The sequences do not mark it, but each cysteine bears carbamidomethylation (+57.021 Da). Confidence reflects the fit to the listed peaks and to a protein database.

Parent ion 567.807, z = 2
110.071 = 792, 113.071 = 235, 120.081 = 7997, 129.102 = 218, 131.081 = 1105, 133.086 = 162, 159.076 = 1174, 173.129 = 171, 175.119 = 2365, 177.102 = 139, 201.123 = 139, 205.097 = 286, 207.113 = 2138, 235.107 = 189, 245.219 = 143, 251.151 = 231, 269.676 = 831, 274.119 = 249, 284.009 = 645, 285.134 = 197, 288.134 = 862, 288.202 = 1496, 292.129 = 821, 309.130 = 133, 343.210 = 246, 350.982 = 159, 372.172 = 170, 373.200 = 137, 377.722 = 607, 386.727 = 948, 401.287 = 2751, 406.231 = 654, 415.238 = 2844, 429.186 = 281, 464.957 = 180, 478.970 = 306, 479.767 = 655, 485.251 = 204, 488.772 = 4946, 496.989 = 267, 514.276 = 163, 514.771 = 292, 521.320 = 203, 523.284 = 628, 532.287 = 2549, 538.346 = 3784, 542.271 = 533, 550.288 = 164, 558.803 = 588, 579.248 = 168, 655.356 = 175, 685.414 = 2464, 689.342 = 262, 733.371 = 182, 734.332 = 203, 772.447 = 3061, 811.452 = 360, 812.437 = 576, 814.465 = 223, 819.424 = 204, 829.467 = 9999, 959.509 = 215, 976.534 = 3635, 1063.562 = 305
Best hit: ASFGSFHLIR
Confidence: near certain
Monoisotopic mass: 1133.5982 Da
Residues whose order the peaks leave open: none
Interpreted peaks: 829.467 y7, 120.081 F immonium, 488.772 y8²⁺, 538.346 y4, 976.534 y8, 772.447 y6, 415.238 y7²⁺, 401.287 y3, 532.287 y9²⁺, 685.414 y5, 175.119 y1, 207.113 internal SF-CO, 288.202 y2, 159.076 b2, 131.081 a2, 386.727 y6²⁺, 288.134 b3-H2O, 292.129 internal SFG, 110.071 H immonium, 479.767 y8-H2O²⁺, 406.231 y7-H2O²⁺, 523.284 y9-H2O²⁺, 377.722 y6-H2O²⁺, 558.803 precursor-H2O²⁺, 812.437 y7-NH3, 811.452 y7-H2O, 1063.562 y9, 205.097 internal FG, 429.186 internal GSFH, 274.119 internal SFG-H2O, 343.210 y5²⁺, 251.151 internal HL, 959.509 y8-NH3, 485.251 internal SFHL, 521.320 y4-NH3, 734.332 b7, 285.134 internal FH, 235.107 internal SF, 177.102 internal FG-CO

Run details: The sample was prepared from Homo sapiens. Fragmentation by HCD.